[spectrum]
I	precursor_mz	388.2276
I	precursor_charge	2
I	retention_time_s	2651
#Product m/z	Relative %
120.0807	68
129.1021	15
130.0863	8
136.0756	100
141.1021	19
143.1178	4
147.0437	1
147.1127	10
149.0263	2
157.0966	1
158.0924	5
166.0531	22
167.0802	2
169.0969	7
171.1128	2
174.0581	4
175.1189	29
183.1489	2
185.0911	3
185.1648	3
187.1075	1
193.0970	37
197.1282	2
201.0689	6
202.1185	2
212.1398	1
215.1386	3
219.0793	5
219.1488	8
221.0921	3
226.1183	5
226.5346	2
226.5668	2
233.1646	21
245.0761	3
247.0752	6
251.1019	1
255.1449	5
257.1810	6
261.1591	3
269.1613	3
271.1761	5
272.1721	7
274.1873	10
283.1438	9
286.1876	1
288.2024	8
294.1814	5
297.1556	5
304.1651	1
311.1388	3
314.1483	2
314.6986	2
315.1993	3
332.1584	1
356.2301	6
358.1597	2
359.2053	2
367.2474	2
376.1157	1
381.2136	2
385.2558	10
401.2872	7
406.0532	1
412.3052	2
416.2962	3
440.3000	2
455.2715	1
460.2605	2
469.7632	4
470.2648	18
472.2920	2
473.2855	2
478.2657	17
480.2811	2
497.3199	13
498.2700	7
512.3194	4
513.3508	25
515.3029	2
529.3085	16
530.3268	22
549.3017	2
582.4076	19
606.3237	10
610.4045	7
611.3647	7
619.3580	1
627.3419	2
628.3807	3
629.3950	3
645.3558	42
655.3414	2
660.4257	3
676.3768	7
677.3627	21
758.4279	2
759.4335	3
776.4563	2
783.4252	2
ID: VFGISPR
Estimated confidence: 99%
Other possibilities: none
PTMs: none | Formula: C36H58N10O9 | Calculated mass: 774.4388 Da | Precursor mass error: +2.3 ppm | Explained intensity: 18% | Cleavages seen: 6 of 6 | From protein: PhoH family protein (Ferpe_1045, H9UCA9) | Location: 201-207 | Organism: Fervidobacterium pennivorans | Residues the ladder does not order: none
Interpreted peaks: Imm-F (120.0807); y(1)-NH3 (158.0924); y(1) (175.1189); a(2) (219.1488); y(2)-NH3 (255.1449); y(2) (272.1721); b(3) (304.1651); y(3) (359.2053); y(4) (472.2920); y(5) (529.3085); y(6) (676.3768)

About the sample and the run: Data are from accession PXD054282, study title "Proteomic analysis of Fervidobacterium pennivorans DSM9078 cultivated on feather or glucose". Sample origin: Fervidobacterium pennivorans DSM 9078. Experimental condition: strain: DSM 9078; genome: CP003260. Enzymatic digestion was performed using trypsin. The instrument used was Orbitrap Exploris 480.